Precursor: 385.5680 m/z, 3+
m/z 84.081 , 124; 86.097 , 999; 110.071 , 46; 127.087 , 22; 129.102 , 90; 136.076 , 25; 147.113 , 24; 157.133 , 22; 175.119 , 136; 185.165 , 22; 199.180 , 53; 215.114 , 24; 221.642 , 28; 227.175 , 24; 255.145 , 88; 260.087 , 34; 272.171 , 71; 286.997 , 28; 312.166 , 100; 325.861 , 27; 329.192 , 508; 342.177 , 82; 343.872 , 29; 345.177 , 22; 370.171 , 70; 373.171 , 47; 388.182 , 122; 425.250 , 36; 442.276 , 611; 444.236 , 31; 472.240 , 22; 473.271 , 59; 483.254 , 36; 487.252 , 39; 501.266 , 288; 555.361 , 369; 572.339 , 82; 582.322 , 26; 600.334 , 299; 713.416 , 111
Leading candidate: KSGDIVILGPR, probability 0.99
Modified residues: none | Elemental formula: C51H91N15O15 | Theoretical neutral mass: 1153.6819 Da | Error: +0.2 ppm | Intensity explained: 89% | Backbone bonds with an ion: 7 of 10 | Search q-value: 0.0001 | Protein match: Protein SCP160 (SCP160, P06105) | Position in protein: 296-306 | Order not fixed by the main ion series: K1-D4
Fragment assignments:
* 84.081 = immonium K-NH3
* 86.097 = immonium L/I
* 175.119 = y1+
* 199.180 = IL-CO internal
* 221.642 = y4++
* 227.175 = IL internal
* 255.145 = b3-H2O+
* 260.087 = SGD internal
* 272.171 = y2+
* 312.166 = y3-NH3+
* 329.192 = y3+
* 370.171 = b4-H2O+
* 373.171 = SGDI internal
* 388.182 = b4+
* 425.250 = y4-NH3+
* 442.276 = y4+
* 473.271 = a5+
* 483.254 = b5-H2O+
* 501.266 = b5+
* 555.361 = y5+
* 572.339 = a6+
* 582.322 = b6-H2O+
* 600.334 = b6+
* 713.416 = b7+

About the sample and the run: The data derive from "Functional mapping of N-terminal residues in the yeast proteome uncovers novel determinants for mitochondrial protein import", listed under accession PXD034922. The sample was prepared from Saccharomyces cerevisiae. Conditions of this sample: strain: BY4741; material: cells; genotype: ARD1-protein A tagged; treatment: bait Ard1p (NatA); extract: IgG affinity purification of translating ribosomes (sel-TRAP). Peptides were produced with trypsin as the protease. These are HCD spectra acquired on Q Exactive.